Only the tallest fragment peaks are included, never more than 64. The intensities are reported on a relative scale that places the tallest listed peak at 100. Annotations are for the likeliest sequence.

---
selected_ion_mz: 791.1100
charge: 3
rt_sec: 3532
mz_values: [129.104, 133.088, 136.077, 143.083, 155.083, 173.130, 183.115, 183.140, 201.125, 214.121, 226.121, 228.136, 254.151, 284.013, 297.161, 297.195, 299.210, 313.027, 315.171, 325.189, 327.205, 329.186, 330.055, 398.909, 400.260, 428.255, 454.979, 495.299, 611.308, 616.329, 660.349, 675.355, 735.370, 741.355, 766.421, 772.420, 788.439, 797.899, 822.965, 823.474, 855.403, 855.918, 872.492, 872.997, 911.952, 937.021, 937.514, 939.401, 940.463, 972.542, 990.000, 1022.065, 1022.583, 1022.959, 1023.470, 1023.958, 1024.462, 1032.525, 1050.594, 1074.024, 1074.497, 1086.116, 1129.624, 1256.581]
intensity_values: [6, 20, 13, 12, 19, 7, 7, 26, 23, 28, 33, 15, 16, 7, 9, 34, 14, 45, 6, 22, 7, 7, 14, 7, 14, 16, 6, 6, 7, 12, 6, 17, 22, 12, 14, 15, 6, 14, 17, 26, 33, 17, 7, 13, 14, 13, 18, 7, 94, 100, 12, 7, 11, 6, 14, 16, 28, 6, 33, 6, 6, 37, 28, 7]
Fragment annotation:
m/z 173.130: a2
m/z 183.115: b2-H2O
m/z 201.125: b2
m/z 214.121: int(VGG)
m/z 228.136: int(AGV)
m/z 254.151: b3-H2O
m/z 315.171: int(SAGV)
m/z 327.205: int(LVGG)
m/z 329.186: b4
m/z 400.260: a5
m/z 428.255: b5
m/z 660.349: y12^2
m/z 766.421: y14^2
m/z 822.965: y15^2
m/z 823.474: y15^2 iso1
m/z 872.492: y16^2
m/z 872.997: y16^2 iso1
m/z 937.021: y17^2
m/z 972.542: y18^2
m/z 1022.065: y19^2
m/z 1050.594: y20^2
m/z 1086.116: y21^2
m/z 1129.624: y22^2
Peptide call: LSAGVAEVIVLVGGRQMVGMTQR
Match probability: 0.90
Modifications: none | Formula: C101H179N31O30S2 | Monoisotopic mass: 2370.2876 Da | Precursor mass error: +8.7 ppm | From protein: Kelch-like protein 29 (KLHL29, Q96CT2) | Organism: Homo sapiens | Measured neutral mass: 2370.308 Da

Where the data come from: Origin (species): Homo sapiens. Protein cleavage by trypsin. The technique used to fragment the peptides was HCD.